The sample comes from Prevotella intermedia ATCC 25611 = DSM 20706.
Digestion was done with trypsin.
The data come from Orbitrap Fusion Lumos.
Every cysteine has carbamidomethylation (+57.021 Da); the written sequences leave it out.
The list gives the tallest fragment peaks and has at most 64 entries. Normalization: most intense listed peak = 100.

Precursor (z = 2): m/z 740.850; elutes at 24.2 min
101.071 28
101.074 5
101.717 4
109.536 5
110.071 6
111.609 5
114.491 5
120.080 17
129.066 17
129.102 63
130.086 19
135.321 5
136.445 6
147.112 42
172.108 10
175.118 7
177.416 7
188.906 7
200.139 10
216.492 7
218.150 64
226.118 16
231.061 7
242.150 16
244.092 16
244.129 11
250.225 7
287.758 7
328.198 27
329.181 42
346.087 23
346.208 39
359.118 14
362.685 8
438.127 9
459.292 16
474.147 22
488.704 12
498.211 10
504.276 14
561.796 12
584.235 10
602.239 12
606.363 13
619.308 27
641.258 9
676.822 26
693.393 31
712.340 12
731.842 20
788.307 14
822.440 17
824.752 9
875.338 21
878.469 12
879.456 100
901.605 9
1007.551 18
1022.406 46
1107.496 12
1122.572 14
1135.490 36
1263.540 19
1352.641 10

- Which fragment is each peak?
  879.456 y8+, 218.150 y2+, 129.102 y1-H2O+, 1022.406 b10+, 329.181 y3-NH3+, 147.112 y1+, 346.208 y3+, 1135.490 b11+, 693.393 y6+, 101.071 a2+, 619.308 y11++, 328.198 y3-H2O+, 676.822 y12++, 346.087 DDD internal, 474.147 b5+, 875.338 b9+, 731.842 parent-H2O++, 1263.540 b12+, 130.086 y1-NH3+, 1007.551 y9+, 129.066 b2+, 822.440 y7+, 120.080 imm(F), 244.092 b3+, 459.292 y4+, 242.150 IQ internal, 504.276 y9++, 1122.572 y10+, 359.118 b4+, 788.307 b8+, 606.363 y5+, 602.239 b6+, 1107.496 a11+, 561.796 y10++, 712.340 y13++, 244.129 DK internal, 200.139 y2-H2O+, 1352.641 y12+, 584.235 b6-H2O+, 641.258 b7-H2O+, 231.061 DD internal

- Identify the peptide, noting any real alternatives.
  * GADDDKGQ[Deamidated]SFIQAK (prob. 0.99)

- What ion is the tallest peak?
  mz=879.456; ion=y8+; description=the last 8 residues (GQSFIQAK), charge 1+

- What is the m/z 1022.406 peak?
  That's b10+ at m/z 1022.406, in other words the first 10 residues (GADDDKGQSF), charge 1+.